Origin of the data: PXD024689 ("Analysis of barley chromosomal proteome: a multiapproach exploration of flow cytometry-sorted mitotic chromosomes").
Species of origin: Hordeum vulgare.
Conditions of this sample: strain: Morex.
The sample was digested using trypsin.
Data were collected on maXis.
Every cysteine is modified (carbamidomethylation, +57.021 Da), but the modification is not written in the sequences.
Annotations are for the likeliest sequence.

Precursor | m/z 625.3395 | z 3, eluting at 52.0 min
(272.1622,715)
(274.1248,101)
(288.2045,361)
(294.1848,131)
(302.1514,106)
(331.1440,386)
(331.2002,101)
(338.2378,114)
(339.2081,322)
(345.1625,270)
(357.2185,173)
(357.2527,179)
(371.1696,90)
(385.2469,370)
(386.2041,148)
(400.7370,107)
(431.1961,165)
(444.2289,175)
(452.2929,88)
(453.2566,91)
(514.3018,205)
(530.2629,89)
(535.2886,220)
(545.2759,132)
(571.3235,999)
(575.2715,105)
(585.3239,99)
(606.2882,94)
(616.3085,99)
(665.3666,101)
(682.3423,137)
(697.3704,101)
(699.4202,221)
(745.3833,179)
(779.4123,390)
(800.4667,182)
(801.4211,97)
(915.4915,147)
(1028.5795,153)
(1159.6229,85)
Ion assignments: 571.3235 y5; 272.1622 b3; 331.1440 internal CAV; 385.2469 b4; 288.2045 y2; 345.1625 internal LCA; 699.4202 y6; 514.3018 y4; 800.4667 y7; 357.2527 a4; 745.3833 y13^2+; 444.2289 internal GILC; 1028.5795 y9; 915.4915 y8; 545.2759 b5; 400.7370 y7^2+; 665.3666 y12^2+; 697.3704 b7-H2O; 274.1248 internal LC; 1159.6229 y10
Proposed sequence: TGILCAVMLDTKGPEIR
Match confidence: 99%
Mods: only the fixed ones | Formula: C80H140N22O25S2 | Precursor error: +8.8 ppm | Intensity explained: 64% | Cleavages seen: 11 of 16 | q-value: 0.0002